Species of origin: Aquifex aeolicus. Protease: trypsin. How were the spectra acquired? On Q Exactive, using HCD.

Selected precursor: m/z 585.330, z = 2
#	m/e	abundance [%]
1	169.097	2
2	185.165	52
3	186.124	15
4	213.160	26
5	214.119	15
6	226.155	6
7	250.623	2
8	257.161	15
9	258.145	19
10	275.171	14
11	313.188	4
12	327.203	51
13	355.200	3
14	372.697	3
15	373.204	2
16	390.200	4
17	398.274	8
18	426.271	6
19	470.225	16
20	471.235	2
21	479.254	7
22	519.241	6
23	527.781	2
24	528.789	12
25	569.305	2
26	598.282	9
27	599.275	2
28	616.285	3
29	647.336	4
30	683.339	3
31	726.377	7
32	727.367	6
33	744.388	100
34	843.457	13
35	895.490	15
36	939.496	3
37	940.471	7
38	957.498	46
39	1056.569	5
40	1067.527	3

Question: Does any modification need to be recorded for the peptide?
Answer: No, none.

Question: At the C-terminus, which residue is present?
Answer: Lysine, symbol K.

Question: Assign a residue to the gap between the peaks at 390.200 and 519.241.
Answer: The gap amounts to 129.041; the matching residue is glutamate (E) at residue mass 129.043.

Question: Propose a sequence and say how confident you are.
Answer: IVNVPKEDQK
Posterior probability: 99%

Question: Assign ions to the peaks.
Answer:
185.165  a(2)
186.124  internal VN-CO
213.160  b(2)
214.119  internal VN
226.155  internal PK
257.161  y(2)-H2O
258.145  y(2)-NH3
275.171  y(2)
313.188  internal VNV
327.203  b(3)
355.200  internal PKE
372.697  y(6)²⁺
390.200  y(3)
398.274  a(4)
426.271  b(4)
470.225  internal PKED
479.254  y(8)²⁺
519.241  y(4)
528.789  y(9)²⁺
598.282  internal PKEDQ
647.336  y(5)
726.377  y(6)-H2O
727.367  y(6)-NH3
744.388  y(6)
843.457  y(7)
895.490  b(8)
939.496  y(8)-H2O
940.471  y(8)-NH3
957.498  y(8)
1056.569  y(9)